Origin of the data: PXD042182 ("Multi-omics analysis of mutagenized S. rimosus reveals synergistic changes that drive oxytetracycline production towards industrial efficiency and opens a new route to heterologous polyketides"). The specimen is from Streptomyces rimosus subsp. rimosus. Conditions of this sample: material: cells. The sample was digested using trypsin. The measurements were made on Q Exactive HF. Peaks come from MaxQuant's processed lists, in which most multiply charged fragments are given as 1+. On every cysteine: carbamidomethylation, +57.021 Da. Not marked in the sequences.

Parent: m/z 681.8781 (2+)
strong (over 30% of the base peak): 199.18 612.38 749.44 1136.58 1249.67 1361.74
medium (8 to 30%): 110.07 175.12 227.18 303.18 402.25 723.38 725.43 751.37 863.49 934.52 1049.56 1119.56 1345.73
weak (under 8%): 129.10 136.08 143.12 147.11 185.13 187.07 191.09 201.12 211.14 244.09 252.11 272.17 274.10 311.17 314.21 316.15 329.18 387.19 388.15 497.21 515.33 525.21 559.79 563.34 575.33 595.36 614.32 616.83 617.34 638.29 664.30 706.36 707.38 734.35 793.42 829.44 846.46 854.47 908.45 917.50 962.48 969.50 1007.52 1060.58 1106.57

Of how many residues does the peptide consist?
Peptide length = 12 residues.

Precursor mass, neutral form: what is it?
The m/z less the proton mass (1.00728), all multiplied by 2, is 1361.742 Da.

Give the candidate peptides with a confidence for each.
ILSDANHPLVQR 99%

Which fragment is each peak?
110.07,imm(H)
175.12,y1
187.07,int DA
199.18,a2
201.12,int LS
211.14,int PL
227.18,b2
252.11,int NH
274.10,int SDA
303.18,y2
314.21,b3
316.15,int LSD
387.19,int LSDA
388.15,int SDAN
402.25,y3
515.33,y4
559.79,y10-18^2
595.36,y5-17
612.38,y5
614.32,b6
616.83,y11-17^2
723.38,a7
734.35,b7-17
749.44,y6
751.37,b7
846.46,y7-17
863.49,y7
917.50,y8-17
934.52,y8
1049.56,y9
1060.58,b10
1119.56,y10-17
1136.58,y10
1249.67,y11

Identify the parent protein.
Succinate--CoA ligase [ADP-forming] subunit beta (sucC, A0ABY3Z1Y8), residues 363 to 374.